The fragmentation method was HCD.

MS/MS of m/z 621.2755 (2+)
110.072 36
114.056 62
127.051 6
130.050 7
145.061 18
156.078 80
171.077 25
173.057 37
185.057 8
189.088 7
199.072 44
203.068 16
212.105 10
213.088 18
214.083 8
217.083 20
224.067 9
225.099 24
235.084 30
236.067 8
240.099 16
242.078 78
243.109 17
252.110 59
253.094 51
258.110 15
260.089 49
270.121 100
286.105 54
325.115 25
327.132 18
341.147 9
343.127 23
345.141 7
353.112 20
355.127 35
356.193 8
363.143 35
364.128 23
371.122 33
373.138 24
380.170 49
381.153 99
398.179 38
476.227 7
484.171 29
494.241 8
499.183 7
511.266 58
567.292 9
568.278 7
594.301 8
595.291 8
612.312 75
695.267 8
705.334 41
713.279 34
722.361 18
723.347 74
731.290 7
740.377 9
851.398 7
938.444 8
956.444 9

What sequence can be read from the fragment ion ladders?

The precursor at m/z 621.2755 with charge 2+ has a neutral mass of 1240.536 Da.

y ladder, read from the C-terminal end, beginning with water plus a proton (19.018):
y1 156.078: +137.060 = H
y2 270.121: +114.043 = N
y3 398.179: +128.058 = Q
y4 511.266: +113.087 = L/I
y5 612.312: +101.046 = T
y6 740.377: +128.065 = Q
y8 956.444: +216.067 = tentatively D + T, or E + S, order unknown
From the last y ion up to MH+: 285.10 = a gap of unknown composition

Reading the b ions from the N-terminus, with a proton (1.007) as the start:
b1 114.056: +113.049 = A with the terminal +42.01
b2 171.077: +57.021 = G
b3 286.105: +115.028 = D
b4 373.138: +87.033 = S
b? 731.290: +358.152 = a gap of unknown composition

Given the precursor mass, the b ion at 373.138 and the y ion at 740.377 break bonds that are 129.04 apart: E

The peptide comes out as [Acetyl]-AGDSEQTLQNH, calculated mass 1240.532 Da. The mass differences alone cannot distinguish L from I.

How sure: 0.99
Ions assigned: 156.078: y1 | 270.121: y2 | 398.179: y3 | 511.266: y4 | 612.312: y5 | 740.377: y6 | 956.444: y8 | 114.056: b1 | 171.077: b2 | 286.105: b3 | 373.138: b4 | 731.290: b7 | 252.110: y2-H2O | 253.094: y2-NH3 | 380.170: y3-H2O | 381.153: y3-NH3 | 494.241: y4-NH3 | 594.301: y5-H2O | 595.291: y5-NH3 | 722.361: y6-H2O | 723.347: y6-NH3 | 851.398: y7-H2O | 938.444: y8-H2O | 355.127: b4-H2O | 484.171: b5-H2O | 713.279: b7-H2O | 258.110: a3 | 345.141: a4 | 145.061: int(GD-CO) | 173.057: int(GD) | 185.057: int(DS-H2O) | 189.088: int(SE-CO) | 199.072: int(SE-H2O) | 203.068: int(DS) | 217.083: int(SE) | 242.078: int(GDS-H2O) | 243.109: int(QN) | 260.089: int(GDS) | 356.193: int(LQN) | 110.072: immonium H